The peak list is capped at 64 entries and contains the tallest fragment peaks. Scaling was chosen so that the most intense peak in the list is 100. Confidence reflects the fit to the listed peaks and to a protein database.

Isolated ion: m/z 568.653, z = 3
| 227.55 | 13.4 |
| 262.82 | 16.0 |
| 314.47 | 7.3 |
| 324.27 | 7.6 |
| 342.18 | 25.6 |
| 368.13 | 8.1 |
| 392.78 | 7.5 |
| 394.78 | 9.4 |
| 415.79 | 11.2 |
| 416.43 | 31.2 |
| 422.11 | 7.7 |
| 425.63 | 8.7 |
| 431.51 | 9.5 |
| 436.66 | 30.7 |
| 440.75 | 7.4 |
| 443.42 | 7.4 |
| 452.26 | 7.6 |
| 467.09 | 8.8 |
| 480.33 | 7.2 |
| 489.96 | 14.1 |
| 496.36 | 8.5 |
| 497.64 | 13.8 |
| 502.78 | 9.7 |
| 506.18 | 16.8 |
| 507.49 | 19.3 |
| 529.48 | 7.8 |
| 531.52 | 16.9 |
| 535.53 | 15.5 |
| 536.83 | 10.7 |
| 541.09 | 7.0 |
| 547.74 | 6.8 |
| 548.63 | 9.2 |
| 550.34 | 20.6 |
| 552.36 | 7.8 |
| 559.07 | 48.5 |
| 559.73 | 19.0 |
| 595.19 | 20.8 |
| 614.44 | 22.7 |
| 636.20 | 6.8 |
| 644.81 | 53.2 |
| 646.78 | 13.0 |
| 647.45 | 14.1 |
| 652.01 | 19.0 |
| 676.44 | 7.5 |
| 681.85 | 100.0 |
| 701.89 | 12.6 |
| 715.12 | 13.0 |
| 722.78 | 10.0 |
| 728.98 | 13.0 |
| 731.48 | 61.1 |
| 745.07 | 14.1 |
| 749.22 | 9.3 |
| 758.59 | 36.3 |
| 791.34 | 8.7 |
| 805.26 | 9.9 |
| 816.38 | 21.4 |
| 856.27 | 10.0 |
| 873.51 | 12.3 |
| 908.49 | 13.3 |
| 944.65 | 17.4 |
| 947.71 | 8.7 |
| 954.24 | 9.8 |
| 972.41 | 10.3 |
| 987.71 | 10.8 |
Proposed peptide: GGKVPAHIQAMVVPGSR [high]
Modifications: none
Intensity explained: 35%
Cleavages seen: 8 of 16
Residues whose order the peaks leave open: G1-K3, P5-H7, P14-R17
Annotated peaks: b4 at 342.18 | y4 at 416.43 | b10²⁺ at 480.33 | y10²⁺ at 529.48 | y6 at 614.44 | b13²⁺ at 644.81 | b7 at 647.45 | y13²⁺ at 681.85 | y14²⁺ at 731.48 | y8 at 816.38 | y9 at 944.65

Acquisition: Biological source: Trichococcus patagoniensis. Enzyme used for proteolysis: trypsin. The fragmentation method was CID, and the measurements were made on LTQ Orbitrap. Fragment m/z values are accurate only to about 0.5.